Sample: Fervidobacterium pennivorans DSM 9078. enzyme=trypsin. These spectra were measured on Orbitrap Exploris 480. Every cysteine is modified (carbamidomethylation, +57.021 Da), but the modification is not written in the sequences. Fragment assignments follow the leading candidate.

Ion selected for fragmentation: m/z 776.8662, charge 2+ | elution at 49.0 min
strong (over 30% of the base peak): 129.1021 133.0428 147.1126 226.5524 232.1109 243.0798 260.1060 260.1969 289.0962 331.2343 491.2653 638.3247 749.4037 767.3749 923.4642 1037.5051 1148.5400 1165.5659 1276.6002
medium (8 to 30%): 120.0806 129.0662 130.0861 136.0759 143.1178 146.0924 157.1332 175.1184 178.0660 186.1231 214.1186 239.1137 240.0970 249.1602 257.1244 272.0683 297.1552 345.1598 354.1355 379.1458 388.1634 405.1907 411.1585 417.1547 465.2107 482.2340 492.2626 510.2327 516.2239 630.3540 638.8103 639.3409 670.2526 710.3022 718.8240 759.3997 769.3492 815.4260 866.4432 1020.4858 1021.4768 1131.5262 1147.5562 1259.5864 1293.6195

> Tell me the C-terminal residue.
K, that is, lysine.

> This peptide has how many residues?
It contains 13 residues.

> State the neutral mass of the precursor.
In daltons, 1551.718, from (m/z − 1.00728) × 2.

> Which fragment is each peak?
m/z 147.1126: y1 +K
m/z 260.1969: y2 +L
m/z 331.2343: y3 +A
m/z 491.2653: y4 +C
m/z 767.3749: y6 +EF
m/z 866.4432: y7 +V
m/z 923.4642: y8 +G
m/z 1037.5051: y9 +N
m/z 1165.5659: y10 +Q
m/z 1293.6195: y11 +Q
m/z 260.1060: b2 +VC
m/z 388.1634: b3 +Q
m/z 516.2239: b4 +Q
m/z 129.1021: y1-H2O
m/z 130.0861: y1-NH3
m/z 1020.4858: y9-NH3
m/z 1147.5562: y10-H2O
m/z 1148.5400: y10-NH3
m/z 1276.6002: y11-NH3
m/z 718.8240: y12-NH3^2+
m/z 232.1109: a2
m/z 257.1244: int QQ
m/z 289.0962: int CQ
m/z 345.1598: int CAL
m/z 379.1458: int FCA
m/z 417.1547: int CQQ
m/z 120.0806: immonium F
m/z 133.0428: immonium C(cam)

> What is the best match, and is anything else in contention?
VCQQNGVEFCALK
P(correct): 0.99